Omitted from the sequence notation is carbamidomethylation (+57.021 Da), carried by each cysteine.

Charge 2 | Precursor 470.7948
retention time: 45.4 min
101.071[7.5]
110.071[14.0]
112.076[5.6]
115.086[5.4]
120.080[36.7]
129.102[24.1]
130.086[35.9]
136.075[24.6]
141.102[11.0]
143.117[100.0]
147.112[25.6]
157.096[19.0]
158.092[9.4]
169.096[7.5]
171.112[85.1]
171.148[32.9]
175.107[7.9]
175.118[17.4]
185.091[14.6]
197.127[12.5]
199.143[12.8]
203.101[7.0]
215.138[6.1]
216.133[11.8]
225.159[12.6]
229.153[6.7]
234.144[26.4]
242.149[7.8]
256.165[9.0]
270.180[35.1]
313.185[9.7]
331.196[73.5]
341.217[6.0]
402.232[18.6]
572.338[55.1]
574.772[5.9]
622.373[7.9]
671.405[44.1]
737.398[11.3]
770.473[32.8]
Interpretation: AVVVGLAPSK
Conf.: 99%
Molecular formula: C43H77N11O12
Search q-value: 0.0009
Protein: Haloacid dehalogenase-like hydrolase domain-containing protein 2 (Bm4901, A0A0H5S4Y8)
Protein positions: 112-121
Cleavage: one end was not made by the enzyme
Order taken from the database: A1-V2, G5-L6
Marked peaks: 129.102 -> y1-H2O | 130.086 -> y1-NH3 | 141.102 -> int. AP-CO | 143.117 -> a2 | 147.112 -> y1 | 157.096 -> int. VG | 169.096 -> int. AP | 171.112 -> b2 | 171.148 -> int. VV-CO | 185.091 -> int. PS | 199.143 -> int. VV | 216.133 -> y2-H2O | 234.144 -> y2 | 242.149 -> int. GLA | 256.165 -> int. VVG | 270.180 -> b3 | 313.185 -> y3-H2O | 331.196 -> y3 | 341.217 -> int. VGLA | 402.232 -> y4 | 572.338 -> y6 | 671.405 -> y7 | 770.473 -> y8

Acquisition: The sample was prepared from Brugia malayi. Sample conditions: material: microfilariae; time: microfilariae; treatment: PNGase F deglycosylation in 18O water; extract: total tryptic peptides (no enrichment). The proteins underwent trypsin digestion. MS2 spectra: HCD, acquired on Q Exactive.